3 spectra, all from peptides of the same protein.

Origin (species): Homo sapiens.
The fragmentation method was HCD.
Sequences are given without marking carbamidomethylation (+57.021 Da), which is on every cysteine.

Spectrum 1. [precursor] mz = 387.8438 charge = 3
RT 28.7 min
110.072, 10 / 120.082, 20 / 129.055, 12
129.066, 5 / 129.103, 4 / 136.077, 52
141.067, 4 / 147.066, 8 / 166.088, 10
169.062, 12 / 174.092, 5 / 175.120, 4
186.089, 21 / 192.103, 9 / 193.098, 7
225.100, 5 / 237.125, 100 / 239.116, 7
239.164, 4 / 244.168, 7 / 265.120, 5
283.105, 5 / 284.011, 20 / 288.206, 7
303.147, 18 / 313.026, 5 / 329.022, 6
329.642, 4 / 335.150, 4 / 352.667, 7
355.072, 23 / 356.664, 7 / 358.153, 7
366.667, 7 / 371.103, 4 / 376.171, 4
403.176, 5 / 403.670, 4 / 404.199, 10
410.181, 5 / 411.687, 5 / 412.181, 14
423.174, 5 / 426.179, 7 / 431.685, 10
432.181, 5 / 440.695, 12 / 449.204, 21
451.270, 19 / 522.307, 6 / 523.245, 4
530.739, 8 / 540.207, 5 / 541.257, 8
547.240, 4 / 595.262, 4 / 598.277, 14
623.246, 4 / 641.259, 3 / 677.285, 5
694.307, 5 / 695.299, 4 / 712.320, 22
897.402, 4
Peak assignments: 110.072 H immonium; 120.082 F immonium; 136.077 Y immonium; 166.088 y1; 186.089 internal-GQ; 237.125 a2; 239.116 internal-HT; 265.120 b2; 303.147 y2; 356.664 y6++; 404.199 y3; 410.181 internal-NGHT; 411.687 y7-H2O++; 412.181 y7-NH3++; 440.695 y8-NH3++; 449.204 y8++; 523.245 y4-H2O; 530.739 y9++; 541.257 y4; 598.277 y5; 694.307 y6-H2O; 695.299 y6-NH3; 712.320 y6; 897.402 y8
Peptide call: TYGQNGHTHF
ID confidence: high, 99%
Also possible: none found

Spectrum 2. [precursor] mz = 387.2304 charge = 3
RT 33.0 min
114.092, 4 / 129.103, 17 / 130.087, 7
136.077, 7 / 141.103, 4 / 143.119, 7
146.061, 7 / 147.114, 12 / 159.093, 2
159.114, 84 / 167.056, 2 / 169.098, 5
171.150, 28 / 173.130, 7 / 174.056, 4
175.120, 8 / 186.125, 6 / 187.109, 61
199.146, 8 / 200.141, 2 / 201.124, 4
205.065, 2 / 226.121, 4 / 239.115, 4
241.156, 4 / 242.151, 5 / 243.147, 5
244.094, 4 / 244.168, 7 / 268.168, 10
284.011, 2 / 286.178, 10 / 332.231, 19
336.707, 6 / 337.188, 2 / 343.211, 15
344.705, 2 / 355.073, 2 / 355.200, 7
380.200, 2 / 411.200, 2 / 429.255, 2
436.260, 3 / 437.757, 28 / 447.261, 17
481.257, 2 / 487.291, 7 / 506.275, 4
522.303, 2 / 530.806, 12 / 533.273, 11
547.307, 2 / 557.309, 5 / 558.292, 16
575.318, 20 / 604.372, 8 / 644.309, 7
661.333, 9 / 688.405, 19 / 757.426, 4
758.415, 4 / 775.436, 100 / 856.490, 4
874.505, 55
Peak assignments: 129.103 y1-H2O; 130.087 y1-NH3; 147.114 y1; 159.114 a2; 169.098 b2-H2O; 171.150 internal-VV-CO; 173.130 internal-SL-CO; 186.125 internal-GK; 187.109 b2; 199.146 internal-VV; 201.124 internal-SL; 242.151 internal-LQ; 244.094 internal-QD; 268.168 b3-H2O; 286.178 b3; 332.231 y3; 344.705 y6++; 437.757 y8++; 447.261 y4; 487.291 y9++; 530.806 y10++; 557.309 y5-H2O; 558.292 y5-NH3; 575.318 y5; 688.405 y6; 757.426 y7-H2O; 758.415 y7-NH3; 775.436 y7; 856.490 y8-H2O; 874.505 y8
Peptide call: VSVVSLQDGKK
ID confidence: high, 99%
Also possible: none found

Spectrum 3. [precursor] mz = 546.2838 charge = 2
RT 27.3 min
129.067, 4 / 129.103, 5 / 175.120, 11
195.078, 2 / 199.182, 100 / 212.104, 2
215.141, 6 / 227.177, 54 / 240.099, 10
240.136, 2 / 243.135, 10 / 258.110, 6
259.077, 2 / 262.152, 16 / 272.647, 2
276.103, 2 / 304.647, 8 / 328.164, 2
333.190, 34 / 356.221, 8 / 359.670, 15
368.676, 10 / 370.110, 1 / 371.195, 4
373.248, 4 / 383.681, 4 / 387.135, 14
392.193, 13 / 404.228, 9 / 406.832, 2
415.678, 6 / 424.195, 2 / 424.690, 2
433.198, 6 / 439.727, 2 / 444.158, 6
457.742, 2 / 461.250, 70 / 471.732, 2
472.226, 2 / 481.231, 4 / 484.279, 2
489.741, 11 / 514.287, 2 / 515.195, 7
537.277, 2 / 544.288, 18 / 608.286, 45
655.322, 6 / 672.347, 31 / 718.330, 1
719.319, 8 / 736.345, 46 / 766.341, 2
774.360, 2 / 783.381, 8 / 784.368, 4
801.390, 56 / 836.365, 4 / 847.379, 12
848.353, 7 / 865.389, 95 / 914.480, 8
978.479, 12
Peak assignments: 129.067 internal-GA; 175.120 y1; 199.182 a2; 215.141 internal-LE-CO; 227.177 b2; 240.099 internal-EQ-H2O; 243.135 internal-LE; 258.110 internal-EQ; 262.152 y2; 272.647 y6-CH4SO++; 276.103 internal-QM(+15.99); 304.647 y6++; 333.190 y3; 356.221 b3; 359.670 y7-H2O++; 368.676 y7++; 371.195 internal-LEQ; 404.228 y4; 424.195 y8-H2O++; 433.198 y8++; 457.742 y9-CH4SO++; 461.250 y5; 481.231 y9-NH3++; 484.279 b4; 489.741 y9++; 514.287 parent-CH4SO++; 537.277 parent-H2O++; 544.288 y6-CH4SO; 608.286 y6; 672.347 y7-CH4SO; 718.330 y7-H2O; 719.319 y7-NH3; 736.345 y7; 801.390 y8-CH4SO; 847.379 y8-H2O; 865.389 y8; 914.480 y9-CH4SO; 978.479 y9
Peptide call: LLEQM(+15.99)GAASR
ID confidence: high, 99%
Also possible: none found

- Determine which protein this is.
  Metal cation symporter ZIP8 (SLC39A8, Q9C0K1).

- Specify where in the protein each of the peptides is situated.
  LLEQMGAASR (51-60), TYGQNGHTHF (222-231), VSVVSLQDGKK (274-284).

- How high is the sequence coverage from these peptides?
  31 of 460 residues (7%).